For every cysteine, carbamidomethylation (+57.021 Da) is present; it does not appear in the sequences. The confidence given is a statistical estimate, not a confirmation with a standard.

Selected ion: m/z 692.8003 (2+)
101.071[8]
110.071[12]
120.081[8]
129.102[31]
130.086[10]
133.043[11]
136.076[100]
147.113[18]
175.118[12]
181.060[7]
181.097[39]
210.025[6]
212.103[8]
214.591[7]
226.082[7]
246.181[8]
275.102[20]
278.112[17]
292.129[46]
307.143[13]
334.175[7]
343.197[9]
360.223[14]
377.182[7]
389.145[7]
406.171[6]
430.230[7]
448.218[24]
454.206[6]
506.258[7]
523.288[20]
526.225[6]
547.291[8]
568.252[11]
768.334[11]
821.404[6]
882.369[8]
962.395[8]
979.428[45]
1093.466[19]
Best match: YQNPNAENFCK
ID confidence: near certain, 99%
Alternative assignments: none
PTMs: only the fixed ones
Elemental formula: C59H85N17O20S
Intensity explained: 64%
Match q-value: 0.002
Termini: one end was not made by the enzyme
Order taken from the database: Y1-Q2, A6-E7
Ions assigned:
101.07	immonium Q
120.08	immonium F
129.10	y1-H2O
130.09	y1-NH3
133.04	immonium C(cam)
136.08	immonium Y
147.11	y1
212.10	int(NP)
275.10	b2-NH3
292.13	b2
307.14	y2
389.15	b3-NH3
406.17	b3
454.21	y3
526.23	int(PNAEN)
568.25	y4
768.33	y6
882.37	y7
962.40	y8-NH3
979.43	y8
1093.47	y9

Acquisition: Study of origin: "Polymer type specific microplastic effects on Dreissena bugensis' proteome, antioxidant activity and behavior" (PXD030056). This sample is of Dreissena rostriformis bugensis origin. Conditions of this sample: material: digestive gland. Proteins were digested with trypsin. The peptides were measured on Q Exactive HF-X.